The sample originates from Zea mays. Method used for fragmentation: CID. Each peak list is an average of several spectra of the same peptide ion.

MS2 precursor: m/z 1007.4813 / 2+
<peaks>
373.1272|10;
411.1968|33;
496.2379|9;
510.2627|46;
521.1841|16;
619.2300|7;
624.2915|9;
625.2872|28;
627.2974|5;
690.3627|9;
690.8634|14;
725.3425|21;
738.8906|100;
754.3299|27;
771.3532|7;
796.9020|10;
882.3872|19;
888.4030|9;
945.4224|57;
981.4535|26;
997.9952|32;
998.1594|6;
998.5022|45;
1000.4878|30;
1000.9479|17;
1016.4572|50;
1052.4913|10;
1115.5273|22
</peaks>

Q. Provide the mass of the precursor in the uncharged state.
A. The value is 2012.948 Da, the product of (m/z − 1.00728) and 2.

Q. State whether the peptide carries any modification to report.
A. No, none to report.

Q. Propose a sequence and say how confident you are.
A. QWIVDEQVAGYTQGYEK
Probability: 99%
Lower-ranked matches: n/a

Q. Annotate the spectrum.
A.
internal DEQ 373.1272
b3-NH3 411.1968
y4 496.2379
b4-NH3 510.2627
y5 624.2915
b5-NH3 625.2872
y6 725.3425
b6-NH3 754.3299
b6 771.3532
b7-NH3 882.3872
y7 888.4030
y8 945.4224
b8-NH3 981.4535
b8 998.5022
y9 1016.4572
b9-NH3 1052.4913
y10 1115.5273

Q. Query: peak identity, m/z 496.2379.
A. The annotation at m/z 496.2379 is y4, which stands for the last 4 residues (GYEK), charge 1+.

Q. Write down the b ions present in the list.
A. b6 and b8.